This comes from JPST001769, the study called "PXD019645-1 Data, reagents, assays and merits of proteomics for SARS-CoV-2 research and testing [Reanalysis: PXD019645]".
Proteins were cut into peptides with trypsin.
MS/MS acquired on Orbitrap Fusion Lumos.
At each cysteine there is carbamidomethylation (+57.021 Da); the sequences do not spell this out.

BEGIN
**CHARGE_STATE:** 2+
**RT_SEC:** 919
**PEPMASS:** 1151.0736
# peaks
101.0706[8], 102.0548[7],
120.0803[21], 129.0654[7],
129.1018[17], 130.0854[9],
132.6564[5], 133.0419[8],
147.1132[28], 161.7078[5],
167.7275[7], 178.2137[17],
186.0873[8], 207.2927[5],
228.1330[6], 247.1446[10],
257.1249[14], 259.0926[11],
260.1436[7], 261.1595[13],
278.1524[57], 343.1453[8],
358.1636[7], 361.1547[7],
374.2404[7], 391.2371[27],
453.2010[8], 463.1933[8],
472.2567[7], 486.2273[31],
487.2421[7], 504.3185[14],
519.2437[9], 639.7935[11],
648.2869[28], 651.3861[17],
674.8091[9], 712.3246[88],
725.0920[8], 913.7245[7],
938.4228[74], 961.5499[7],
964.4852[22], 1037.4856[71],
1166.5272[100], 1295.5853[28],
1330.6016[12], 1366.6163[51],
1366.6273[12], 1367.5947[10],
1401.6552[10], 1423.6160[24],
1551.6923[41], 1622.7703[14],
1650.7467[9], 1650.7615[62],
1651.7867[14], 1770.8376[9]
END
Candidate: [Acetyl]-ASERPEPEVEEAGQVFLLMK - almost certain
Formula: C101H161N25O34S
Monoisotopic mass: 2300.1358 Da
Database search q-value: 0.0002
Interpreted peaks: 147.1132 y1; 278.1524 y2; 391.2371 y3; 504.3185 y4; 651.3861 y5; 486.2273 b4; 712.3246 b6; 938.4228 b8; 1037.4856 b9; 1166.5272 b10; 1295.5853 b11; 648.2869 b11²⁺; 1366.6163 b12; 1423.6160 b13; 1551.6923 b14; 1650.7615 b15; 129.1018 y1-H2O; 130.0854 y1-NH3; 260.1436 y2-H2O; 674.8091 b12-H2O²⁺; 1622.7703 a15; 129.0654 internal AG; 186.0873 internal GQ; 228.1330 internal QV; 247.1446 internal VF; 257.1249 internal AGQ; 259.0926 internal EE; 261.1595 internal FL; 374.2404 internal FLL; 101.0706 immonium Q; 102.0548 immonium E; 120.0803 immonium F